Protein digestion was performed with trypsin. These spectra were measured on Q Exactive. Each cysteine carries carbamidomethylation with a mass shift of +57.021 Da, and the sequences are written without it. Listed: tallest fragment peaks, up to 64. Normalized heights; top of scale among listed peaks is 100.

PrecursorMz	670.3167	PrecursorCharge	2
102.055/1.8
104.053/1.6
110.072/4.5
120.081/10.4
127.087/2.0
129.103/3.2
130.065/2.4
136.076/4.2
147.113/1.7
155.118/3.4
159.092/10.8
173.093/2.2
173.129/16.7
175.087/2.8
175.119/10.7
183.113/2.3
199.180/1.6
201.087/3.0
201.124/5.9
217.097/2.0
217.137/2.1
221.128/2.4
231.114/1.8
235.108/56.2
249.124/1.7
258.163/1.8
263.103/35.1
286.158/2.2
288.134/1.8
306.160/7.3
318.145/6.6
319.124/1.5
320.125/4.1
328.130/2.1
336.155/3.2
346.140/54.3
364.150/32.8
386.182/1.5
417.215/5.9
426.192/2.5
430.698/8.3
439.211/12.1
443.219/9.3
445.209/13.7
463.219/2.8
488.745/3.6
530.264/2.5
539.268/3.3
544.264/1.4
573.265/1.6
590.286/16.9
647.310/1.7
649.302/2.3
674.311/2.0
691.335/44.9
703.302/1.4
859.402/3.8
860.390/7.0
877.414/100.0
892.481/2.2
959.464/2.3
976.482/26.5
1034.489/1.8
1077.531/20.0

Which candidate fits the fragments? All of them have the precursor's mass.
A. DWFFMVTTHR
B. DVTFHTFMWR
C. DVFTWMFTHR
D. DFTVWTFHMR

Choice D, DFTVWTFHMR.

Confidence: confident, 99%
Fragment matches:
104.053  imm M
110.072  imm H
120.081  imm F
159.092  imm W
173.129  int TV-CO
175.119  y1
183.113  int TV-H2O
201.124  int TV
221.128  int FT-CO
231.114  int FT-H2O
235.108  a2
249.124  int FT
258.163  int VW-CO
263.103  b2
286.158  int VW
288.134  int WT
306.160  y2
336.155  a3
346.140  b3-H2O
364.150  b3
386.182  int TFH
426.192  y3-NH3
430.698  y6-NH3++
439.211  y6++
443.219  y3
445.209  b4-H2O
463.219  b4
488.745  y7++
530.264  y8-H2O++
539.268  y8++
573.265  y4-NH3
590.286  y4
649.302  b5
674.311  y5-NH3
691.335  y5
859.402  y6-H2O
860.390  y6-NH3
877.414  y6
959.464  y7-NH3
976.482  y7
1077.531  y8